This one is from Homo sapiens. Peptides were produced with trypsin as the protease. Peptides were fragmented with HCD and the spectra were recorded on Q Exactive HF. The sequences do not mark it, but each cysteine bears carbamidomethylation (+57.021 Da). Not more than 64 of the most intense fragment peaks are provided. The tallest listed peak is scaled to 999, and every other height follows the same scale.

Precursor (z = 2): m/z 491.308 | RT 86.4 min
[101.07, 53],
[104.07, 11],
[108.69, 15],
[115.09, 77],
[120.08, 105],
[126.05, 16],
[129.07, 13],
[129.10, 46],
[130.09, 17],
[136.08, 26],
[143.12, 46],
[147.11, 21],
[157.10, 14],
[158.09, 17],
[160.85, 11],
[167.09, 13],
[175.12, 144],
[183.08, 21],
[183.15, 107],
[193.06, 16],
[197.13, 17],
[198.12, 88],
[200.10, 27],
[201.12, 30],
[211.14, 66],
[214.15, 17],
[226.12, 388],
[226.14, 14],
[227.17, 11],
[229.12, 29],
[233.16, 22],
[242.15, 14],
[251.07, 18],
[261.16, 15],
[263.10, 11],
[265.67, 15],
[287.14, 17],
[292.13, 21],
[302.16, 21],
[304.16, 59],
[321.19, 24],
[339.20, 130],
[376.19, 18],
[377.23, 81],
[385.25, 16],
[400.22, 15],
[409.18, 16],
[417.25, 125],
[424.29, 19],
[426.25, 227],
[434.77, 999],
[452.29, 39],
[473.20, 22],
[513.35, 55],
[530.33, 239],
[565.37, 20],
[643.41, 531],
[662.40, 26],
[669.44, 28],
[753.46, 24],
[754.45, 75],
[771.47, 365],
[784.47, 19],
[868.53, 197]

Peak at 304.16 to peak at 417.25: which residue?
A difference of 113.09 is observed; it matches leucine or isoleucine (L/I), residue mass 113.08.

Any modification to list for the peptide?
None to report.

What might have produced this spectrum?
1) IPQLLLER - 0.99

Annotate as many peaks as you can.
101.07 immonium Q | 158.09 y1-NH3 | 175.12 y1 | 183.15 a2 | 198.12 int. PQ-CO | 211.14 b2 | 214.15 int. QL-CO | 226.12 int. PQ | 227.17 int. LL | 242.15 int. QL | 265.67 y4^2+ | 287.14 y2-NH3 | 304.16 y2 | 321.19 b3-H2O | 339.20 b3 | 377.23 y6-H2O^2+ | 400.22 y3-NH3 | 417.25 y3 | 424.29 a4 | 426.25 y7-NH3^2+ | 434.77 y7^2+ | 452.29 b4 | 530.33 y4 | 565.37 b5 | 643.41 y5 | 753.46 y6-H2O | 754.45 y6-NH3 | 771.47 y6 | 868.53 y7

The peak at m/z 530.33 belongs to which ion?
Identity of m/z 530.33: y4 - the last 4 residues (LLER), charge 1+.

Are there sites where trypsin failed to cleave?
Zero.

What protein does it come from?
ATP-dependent RNA helicase DHX30 (DHX30, Q7L2E3), residues 467 to 474.

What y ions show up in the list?
y1, y2, y3, y4, y5, y6 and y7.